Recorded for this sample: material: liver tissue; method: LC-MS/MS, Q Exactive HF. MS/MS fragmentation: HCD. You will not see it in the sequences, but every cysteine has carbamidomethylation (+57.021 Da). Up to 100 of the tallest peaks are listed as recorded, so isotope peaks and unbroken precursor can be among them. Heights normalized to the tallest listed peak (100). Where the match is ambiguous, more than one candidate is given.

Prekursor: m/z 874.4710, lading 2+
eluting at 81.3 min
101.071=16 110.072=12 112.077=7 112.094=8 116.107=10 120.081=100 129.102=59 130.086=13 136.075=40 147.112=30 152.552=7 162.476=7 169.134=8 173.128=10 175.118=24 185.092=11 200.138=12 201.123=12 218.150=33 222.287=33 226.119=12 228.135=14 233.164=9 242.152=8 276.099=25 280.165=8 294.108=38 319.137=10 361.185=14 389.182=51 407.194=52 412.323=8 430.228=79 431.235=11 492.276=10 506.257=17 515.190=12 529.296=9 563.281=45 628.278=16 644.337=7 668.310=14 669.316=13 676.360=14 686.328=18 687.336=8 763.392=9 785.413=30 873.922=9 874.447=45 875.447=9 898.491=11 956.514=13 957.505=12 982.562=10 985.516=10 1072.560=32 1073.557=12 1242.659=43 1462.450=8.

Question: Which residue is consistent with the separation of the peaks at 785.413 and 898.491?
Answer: The spacing comes out at 113.078. That corresponds to leucine or isoleucine (L/I), residue mass 113.084.

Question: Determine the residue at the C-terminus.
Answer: K (lysine).

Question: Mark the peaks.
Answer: 101.071 (imm. Q) | 129.102 (y1-H2O) | 130.086 (y1-NH3) | 136.075 (imm. Y) | 147.112 (y1) | 200.138 (y2-H2O) | 201.123 (y2-NH3) | 218.150 (y2) | 228.135 (internal QV) | 276.099 (b2-H2O) | 294.108 (b2) | 389.182 (b3-H2O) | 407.194 (b3) | 430.228 (y4) | 431.235 (y4 iso1) | 506.257 (b4) | 529.296 (y5) | 563.281 (b5) | 676.360 (b6) | 763.392 (b7) | 785.413 (y8) | 898.491 (y9) | 985.516 (y10) | 1072.560 (y11) | 1073.557 (y11 iso1) | 1242.659 (y13)

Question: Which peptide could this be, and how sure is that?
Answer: {"[+43.0058]-YSIVGLSSLGAQVPDAK": "90%"}